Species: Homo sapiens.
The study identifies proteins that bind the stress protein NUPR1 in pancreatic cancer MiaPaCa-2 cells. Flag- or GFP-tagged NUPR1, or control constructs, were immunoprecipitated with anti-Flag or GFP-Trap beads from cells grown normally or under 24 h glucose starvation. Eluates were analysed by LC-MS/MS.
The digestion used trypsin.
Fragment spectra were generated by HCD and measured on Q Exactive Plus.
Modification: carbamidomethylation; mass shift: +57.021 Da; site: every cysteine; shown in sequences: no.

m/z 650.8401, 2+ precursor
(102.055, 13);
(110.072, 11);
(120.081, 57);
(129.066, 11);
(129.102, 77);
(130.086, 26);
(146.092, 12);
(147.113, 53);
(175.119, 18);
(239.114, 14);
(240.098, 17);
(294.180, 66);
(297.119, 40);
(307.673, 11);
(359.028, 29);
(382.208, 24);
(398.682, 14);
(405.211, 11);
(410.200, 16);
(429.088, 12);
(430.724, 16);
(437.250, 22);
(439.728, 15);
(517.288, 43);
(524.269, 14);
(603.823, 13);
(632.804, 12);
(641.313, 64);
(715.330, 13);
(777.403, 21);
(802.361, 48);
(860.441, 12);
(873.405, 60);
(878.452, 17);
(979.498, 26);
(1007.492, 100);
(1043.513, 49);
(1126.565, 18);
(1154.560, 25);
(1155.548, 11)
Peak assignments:
147.11: y1
294.18: y2
524.27: y4
517.29: b4
307.67: b5 2+
777.40: b6
878.45: b7
439.73: b7 2+
1007.49: b8
1154.56: b9
129.10: y1-H2O
130.09: y1-NH3
405.21: y3-H2O
860.44: b7-H2O
430.72: b7-H2O 2+
979.50: a8
1126.57: a9
102.06: imm E
120.08: imm F
Proposed sequence: RVFNPYTEFK (firm, 99%)
PTMs: none
Molecular formula: C62H89N15O16
Calculated mass: 1299.6612 Da
Share of listed intensity explained: 55%
Bond coverage: 6 of 9
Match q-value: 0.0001
Protein's organism: Homo sapiens
Measured neutral mass: 1299.666 Da
Residues the ladder does not order: R1-N4